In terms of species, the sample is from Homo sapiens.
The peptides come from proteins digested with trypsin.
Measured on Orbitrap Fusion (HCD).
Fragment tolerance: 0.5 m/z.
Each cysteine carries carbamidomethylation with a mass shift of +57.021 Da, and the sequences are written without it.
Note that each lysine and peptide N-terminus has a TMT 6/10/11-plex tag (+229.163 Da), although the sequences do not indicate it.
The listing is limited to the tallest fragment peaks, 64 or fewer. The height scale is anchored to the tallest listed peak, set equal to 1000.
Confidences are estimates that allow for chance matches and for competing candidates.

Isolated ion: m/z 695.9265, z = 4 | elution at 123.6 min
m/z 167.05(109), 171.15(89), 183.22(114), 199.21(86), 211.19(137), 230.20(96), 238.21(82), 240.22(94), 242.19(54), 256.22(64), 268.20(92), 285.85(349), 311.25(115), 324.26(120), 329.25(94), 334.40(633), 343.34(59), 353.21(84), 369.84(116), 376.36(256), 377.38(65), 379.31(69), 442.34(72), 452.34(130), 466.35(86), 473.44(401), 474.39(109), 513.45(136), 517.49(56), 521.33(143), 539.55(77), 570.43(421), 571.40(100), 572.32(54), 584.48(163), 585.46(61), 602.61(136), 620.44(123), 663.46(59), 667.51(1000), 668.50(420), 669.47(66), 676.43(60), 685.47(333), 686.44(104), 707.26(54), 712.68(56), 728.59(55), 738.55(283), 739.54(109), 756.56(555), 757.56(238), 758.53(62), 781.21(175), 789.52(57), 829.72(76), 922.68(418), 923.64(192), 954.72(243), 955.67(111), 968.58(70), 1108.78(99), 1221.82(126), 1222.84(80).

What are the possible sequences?
VLAATAPTPGIPILQSVPSAPPPK
Assignment confidence: 0.90

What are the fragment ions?
y3^2+ (285.85), b1 (329.25), y4^2+ (334.40), b5^2+ (343.34), y5^2+ (369.84), y1 (376.36), y1 13C (377.38), b2 (442.34), y2 (473.44), y2 13C (474.39), b3 (513.45), y3 (570.43), y3 13C (571.40), b4 (584.48), b4 13C (585.46), y4 (667.51), y4 13C (668.50), b5 (685.47), b5 13C (686.44), a6 (728.59), y5 (738.55), y5 13C (739.54), b6 (756.56), b6 13C (757.56), y7 (922.68), y7 13C (923.64), b8 (954.72), b8 13C (955.67), y9 or b10 (1108.78), b11 (1221.82), b11 13C (1222.84)

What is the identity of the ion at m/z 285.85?
The peak at m/z 285.85 comes from y3^2+, that is, the last 3 residues (PPK), charge 2+.

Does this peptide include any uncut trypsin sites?
Missed sites: 0.

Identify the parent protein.
Protein capicua homolog (CIC, Q96RK0), residues 1785 to 1808.